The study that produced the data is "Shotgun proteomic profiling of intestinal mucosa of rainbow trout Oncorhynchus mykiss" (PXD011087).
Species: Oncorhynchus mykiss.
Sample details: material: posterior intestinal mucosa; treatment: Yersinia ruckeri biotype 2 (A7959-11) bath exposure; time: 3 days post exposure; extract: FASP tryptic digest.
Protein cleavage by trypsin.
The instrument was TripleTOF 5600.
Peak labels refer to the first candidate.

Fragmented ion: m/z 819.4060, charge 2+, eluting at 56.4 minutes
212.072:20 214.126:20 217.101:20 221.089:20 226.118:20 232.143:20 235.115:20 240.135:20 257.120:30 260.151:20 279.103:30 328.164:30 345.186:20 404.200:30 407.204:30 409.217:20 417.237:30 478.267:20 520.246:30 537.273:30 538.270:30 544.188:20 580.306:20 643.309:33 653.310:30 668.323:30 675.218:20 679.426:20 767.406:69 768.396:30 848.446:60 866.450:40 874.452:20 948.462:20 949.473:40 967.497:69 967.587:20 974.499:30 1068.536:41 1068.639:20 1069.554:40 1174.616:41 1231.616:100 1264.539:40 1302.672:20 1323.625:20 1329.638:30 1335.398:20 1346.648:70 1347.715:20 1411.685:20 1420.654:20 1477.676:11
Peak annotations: [(409.217, "y3"), (520.246, "y5-17"), (537.273, "y5"), (668.323, "y6"), (848.446, "y8-18"), (866.450, "y8"), (949.473, "y9-18"), (967.497, "y9"), (1068.536, "y10"), (1231.616, "y11"), (1329.638, "y12-17"), (1346.648, "y12")]
Potential peptides:
1) KYDYTTVVMGASFR (prob. 0.99)
Modified residues: none
Molecular formula: C74H112N18O22S
Calculated mass: 1636.7919 Da
Share of listed intensity explained: 35%
Bonds covered: 8 of 13
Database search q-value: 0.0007
Measured neutral mass: 1636.797 Da
Residues the ladder does not order: K1-Y2, G10-A11, S12-R14